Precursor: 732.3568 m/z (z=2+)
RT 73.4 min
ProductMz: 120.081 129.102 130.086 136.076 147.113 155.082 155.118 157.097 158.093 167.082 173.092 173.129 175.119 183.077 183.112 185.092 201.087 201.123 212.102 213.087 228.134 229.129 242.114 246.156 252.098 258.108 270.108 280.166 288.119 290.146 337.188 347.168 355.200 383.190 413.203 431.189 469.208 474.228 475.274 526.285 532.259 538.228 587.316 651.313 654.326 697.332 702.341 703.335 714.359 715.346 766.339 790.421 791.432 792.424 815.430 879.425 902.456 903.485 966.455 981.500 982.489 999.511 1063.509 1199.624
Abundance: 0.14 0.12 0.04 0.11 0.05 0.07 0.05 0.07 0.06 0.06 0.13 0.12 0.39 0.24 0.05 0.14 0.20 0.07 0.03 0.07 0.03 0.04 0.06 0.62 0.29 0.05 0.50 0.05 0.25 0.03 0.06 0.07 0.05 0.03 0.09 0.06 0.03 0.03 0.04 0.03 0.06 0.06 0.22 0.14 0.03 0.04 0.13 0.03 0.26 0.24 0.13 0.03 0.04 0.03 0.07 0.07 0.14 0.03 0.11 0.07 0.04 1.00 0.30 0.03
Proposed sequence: EASLPSIDLTM(ox)DR - near certain, 99%
Formula: C60H102N16O24S; Explained intensity: 56%; Bond coverage: 10 of 12; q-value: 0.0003; Protein's organism: Treponema denticola; Precursor neutral mass: 1462.699 Da; Residues whose order the peaks leave open: E1-A2, T10-M11
Fragment ions:
999.511,y9-CH4SO
270.108,b3-H2O
175.119,y1
1063.509,y9
288.119,b3
183.077,b2-H2O
587.316,y5-CH4SO
201.087,b2
902.456,y8-CH4SO
651.313,y5
702.341,y6-CH4SO
766.339,y6
173.092,a2
966.455,y8
413.203,PSID internal
879.425,y7
815.430,y7-CH4SO
532.259,y9(2+)
158.093,y1-NH3
538.228,y4
383.190,b4-H2O
290.146,y2
1199.624,y11-CH4SO
526.285,PSIDL internal
474.228,y4-CH4SO

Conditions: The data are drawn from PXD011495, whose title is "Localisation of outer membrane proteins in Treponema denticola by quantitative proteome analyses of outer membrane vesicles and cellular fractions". The sample material stems from Treponema denticola ATCC 35405. Sample details: strain: ATCC 35405. Proteolysis was carried out with trypsin. The experiment used Q Exactive as its mass spectrometer.